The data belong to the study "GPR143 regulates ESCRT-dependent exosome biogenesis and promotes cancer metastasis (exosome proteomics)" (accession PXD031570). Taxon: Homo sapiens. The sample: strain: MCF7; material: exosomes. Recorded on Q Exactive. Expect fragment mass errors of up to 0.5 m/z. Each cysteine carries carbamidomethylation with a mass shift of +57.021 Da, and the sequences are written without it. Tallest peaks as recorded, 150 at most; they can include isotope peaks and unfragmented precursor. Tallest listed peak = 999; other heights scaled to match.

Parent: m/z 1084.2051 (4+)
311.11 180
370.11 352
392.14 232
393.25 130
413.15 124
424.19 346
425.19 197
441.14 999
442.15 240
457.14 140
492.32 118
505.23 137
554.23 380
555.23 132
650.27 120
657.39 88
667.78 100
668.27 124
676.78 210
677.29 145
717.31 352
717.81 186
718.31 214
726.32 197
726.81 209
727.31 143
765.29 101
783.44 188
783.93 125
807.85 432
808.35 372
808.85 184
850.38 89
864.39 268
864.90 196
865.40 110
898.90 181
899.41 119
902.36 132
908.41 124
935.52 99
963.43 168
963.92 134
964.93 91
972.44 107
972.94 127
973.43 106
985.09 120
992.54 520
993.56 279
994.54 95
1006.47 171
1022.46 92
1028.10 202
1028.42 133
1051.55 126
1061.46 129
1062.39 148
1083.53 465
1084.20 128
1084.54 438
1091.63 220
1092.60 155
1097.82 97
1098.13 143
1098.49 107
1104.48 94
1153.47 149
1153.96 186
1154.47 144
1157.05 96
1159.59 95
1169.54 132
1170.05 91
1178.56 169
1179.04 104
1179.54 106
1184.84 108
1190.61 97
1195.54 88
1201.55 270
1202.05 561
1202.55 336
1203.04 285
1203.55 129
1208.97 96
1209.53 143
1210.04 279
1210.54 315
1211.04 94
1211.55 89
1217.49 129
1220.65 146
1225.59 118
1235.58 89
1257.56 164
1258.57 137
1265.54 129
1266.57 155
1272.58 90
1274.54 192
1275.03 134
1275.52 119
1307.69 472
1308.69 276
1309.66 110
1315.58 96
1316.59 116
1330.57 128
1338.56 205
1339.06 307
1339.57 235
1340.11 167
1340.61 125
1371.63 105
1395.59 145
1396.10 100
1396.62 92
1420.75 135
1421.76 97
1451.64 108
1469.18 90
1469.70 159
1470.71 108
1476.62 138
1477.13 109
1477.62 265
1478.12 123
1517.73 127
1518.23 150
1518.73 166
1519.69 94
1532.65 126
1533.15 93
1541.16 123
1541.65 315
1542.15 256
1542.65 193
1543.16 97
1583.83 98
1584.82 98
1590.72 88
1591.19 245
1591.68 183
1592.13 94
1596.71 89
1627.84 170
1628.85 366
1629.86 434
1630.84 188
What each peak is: no assignments
Peptide call: unknown